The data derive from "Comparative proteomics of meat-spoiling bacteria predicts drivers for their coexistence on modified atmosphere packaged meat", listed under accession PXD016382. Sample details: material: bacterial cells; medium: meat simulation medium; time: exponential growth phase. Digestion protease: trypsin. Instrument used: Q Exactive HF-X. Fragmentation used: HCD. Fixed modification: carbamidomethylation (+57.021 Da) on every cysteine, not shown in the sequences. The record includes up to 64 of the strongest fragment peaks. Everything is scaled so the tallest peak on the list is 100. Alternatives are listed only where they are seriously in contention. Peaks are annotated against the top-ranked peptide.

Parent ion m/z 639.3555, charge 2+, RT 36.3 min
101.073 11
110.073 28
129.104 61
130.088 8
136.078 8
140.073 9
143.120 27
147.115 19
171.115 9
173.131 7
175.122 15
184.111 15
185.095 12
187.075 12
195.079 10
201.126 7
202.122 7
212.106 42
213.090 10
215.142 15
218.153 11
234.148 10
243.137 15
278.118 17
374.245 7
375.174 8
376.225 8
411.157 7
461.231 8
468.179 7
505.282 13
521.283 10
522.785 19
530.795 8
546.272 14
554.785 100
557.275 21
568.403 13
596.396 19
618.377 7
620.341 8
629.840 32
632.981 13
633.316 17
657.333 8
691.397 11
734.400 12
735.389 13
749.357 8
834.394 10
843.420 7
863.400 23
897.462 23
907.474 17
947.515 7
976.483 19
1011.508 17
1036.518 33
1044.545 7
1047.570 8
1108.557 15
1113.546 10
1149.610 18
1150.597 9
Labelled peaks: y1 at 175.122, y5 at 691.397, y7 at 907.474, y8 at 1036.518, y9 at 1149.610, immonium Q at 101.073
First choice: KLETDQFIQR
Confidence in the match: very likely
Other candidates: none
PTMs: none
Share of listed intensity explained: 11%
Bonds covered: 5 of 9
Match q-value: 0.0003
Source protein: MarR family transcriptional regulator (CKN69_06040, A0A2R8A2M2)
Location: 71-80
Taxon: Carnobacterium divergens
Residues the ladder does not order: T4-D5, Q6-Q9